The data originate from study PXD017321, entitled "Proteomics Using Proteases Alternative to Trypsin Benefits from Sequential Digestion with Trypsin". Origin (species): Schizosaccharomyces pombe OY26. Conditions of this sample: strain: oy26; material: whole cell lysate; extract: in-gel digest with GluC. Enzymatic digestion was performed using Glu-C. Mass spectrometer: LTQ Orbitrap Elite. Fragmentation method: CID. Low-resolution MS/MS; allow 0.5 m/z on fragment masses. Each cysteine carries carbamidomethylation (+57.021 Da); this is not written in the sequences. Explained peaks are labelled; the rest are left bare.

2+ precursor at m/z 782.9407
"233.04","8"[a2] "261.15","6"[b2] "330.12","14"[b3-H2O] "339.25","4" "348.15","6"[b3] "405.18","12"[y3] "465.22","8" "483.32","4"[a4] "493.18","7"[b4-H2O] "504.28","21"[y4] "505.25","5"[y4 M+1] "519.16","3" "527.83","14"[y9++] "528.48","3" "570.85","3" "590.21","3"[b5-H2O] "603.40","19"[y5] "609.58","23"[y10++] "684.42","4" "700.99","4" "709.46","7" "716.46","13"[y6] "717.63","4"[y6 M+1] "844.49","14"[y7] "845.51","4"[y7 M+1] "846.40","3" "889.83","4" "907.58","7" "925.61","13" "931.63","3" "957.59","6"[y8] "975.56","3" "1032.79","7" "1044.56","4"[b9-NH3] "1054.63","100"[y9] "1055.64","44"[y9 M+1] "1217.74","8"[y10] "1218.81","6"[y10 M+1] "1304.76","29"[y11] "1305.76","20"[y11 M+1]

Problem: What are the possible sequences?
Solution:
1. FISYPIQLVVTRE | 99%

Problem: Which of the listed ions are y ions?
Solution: y3, y4, y5, y6, y7, y8, y9, y10 and y11.

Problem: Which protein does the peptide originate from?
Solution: Heat shock protein 90 homolog (swo1, P41887), residues 201 to 213.